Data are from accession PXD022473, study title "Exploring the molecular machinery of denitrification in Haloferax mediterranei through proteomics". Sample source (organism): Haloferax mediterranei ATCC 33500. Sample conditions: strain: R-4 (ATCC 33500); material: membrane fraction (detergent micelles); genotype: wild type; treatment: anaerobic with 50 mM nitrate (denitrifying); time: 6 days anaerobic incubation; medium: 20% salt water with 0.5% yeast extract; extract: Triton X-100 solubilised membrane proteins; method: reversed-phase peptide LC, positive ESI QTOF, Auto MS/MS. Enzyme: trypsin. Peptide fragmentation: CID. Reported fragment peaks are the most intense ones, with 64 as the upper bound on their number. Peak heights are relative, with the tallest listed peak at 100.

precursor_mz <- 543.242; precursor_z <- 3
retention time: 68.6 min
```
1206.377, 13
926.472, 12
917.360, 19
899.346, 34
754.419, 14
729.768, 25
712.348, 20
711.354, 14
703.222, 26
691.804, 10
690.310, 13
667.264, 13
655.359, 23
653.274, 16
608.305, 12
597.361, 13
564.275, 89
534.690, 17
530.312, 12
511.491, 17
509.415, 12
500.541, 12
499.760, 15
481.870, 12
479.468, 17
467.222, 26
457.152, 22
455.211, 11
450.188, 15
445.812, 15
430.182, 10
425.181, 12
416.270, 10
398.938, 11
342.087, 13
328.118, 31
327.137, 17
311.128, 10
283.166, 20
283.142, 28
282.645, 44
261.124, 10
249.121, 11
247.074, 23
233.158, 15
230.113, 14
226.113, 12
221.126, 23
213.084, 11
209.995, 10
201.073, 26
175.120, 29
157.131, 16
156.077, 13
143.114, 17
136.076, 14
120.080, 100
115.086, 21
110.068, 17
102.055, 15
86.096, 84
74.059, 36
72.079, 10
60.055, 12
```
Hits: {"MDPDDELTFPYER": 0.90}
Intensity explained: 42%
Bonds covered: 6 of 12
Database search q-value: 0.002
Labelled peaks:
```
1206.377, 13 ?
926.472, 12 ?
917.360, 19 b8
899.346, 34 b8-H2O
754.419, 14 ?
729.768, 25 ?
712.348, 20 ?
711.354, 14 y5
703.222, 26 b6
691.804, 10 ?
690.310, 13 ?
667.264, 13 ?
655.359, 23 ?
653.274, 16 ?
608.305, 12 ?
597.361, 13 ?
564.275, 89 y4
534.690, 17 ?
530.312, 12 ?
511.491, 17 ?
509.415, 12 ?
500.541, 12 ?
499.760, 15 ?
481.870, 12 ?
479.468, 17 ?
467.222, 26 y3
457.152, 22 ?
455.211, 11 ?
450.188, 15 ?
445.812, 15 ?
430.182, 10 ?
425.181, 12 ?
416.270, 10 ?
398.938, 11 ?
342.087, 13 ?
328.118, 31 ?
327.137, 17 ?
311.128, 10 ?
283.166, 20 ?
283.142, 28 ?
282.645, 44 y4 2+
261.124, 10 ?
249.121, 11 ?
247.074, 23 b2
233.158, 15 ?
230.113, 14 ?
226.113, 12 ?
221.126, 23 ?
213.084, 11 ?
209.995, 10 ?
201.073, 26 ?
175.120, 29 y1
157.131, 16 ?
156.077, 13 ?
143.114, 17 ?
136.076, 14 imm. Y
120.080, 100 imm. F
115.086, 21 ?
110.068, 17 ?
102.055, 15 imm. E
86.096, 84 imm. L/I
74.059, 36 imm. T
72.079, 10 ?
60.055, 12 ?
```